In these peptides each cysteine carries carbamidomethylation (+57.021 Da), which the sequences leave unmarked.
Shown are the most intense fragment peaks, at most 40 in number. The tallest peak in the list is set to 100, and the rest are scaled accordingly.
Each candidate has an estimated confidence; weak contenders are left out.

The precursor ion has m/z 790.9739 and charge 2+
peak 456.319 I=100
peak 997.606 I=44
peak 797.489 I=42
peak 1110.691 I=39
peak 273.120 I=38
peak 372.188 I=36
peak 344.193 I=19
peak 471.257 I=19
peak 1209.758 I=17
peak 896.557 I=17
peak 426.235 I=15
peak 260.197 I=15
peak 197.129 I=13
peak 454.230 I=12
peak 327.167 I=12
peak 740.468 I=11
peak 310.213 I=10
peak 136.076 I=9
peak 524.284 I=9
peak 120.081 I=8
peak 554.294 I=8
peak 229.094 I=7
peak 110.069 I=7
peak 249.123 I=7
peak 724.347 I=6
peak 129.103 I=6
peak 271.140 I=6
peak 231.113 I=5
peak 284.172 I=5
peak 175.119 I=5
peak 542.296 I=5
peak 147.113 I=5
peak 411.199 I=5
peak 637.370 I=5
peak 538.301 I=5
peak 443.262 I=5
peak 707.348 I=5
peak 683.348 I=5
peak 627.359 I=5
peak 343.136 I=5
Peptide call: TGNVVITVGGGGIPVIK (99%)
Theoretical neutral mass: 1579.9297 Da | Precursor mass error: +2.2 ppm | Matched intensity: 77% | Backbone bonds with an ion: 10 of 16 | Protein match: Carbamate kinase (yqeA, A0A0B7GV03) | Measured neutral mass: 1579.933 Da
Ion assignments: 147.113 y1, 260.197 y2, 456.319 y4, 740.468 y8, 797.489 y9, 896.557 y10, 997.606 y11, 1110.691 y12, 1209.758 y13, 273.120 b3, 372.188 b4, 471.257 b5, 129.103 y1-H2O, 454.230 b5-NH3, 344.193 a4, 443.262 a5, 197.129 PV internal, 229.094 GGGG internal, 271.140 GNV internal, 310.213 IPV internal

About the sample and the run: Comparative genomics of bovine digital dermatitis treponemes, human treponemes and a bovine gastrointestinal treponeme, supported by shotgun proteomics of the sequenced strains grown in routine culture. Proteomes were used to confirm expression of genes unique to bovine strains, such as the phosphate utilisation cluster and the mannuronic acid sugar pathway. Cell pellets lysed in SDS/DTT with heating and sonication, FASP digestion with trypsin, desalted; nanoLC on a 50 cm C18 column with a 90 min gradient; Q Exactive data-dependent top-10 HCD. The sample: organism: Treponema phagedenis; material: cell pellet. Enzyme: trypsin. Spectra were acquired on Q Exactive.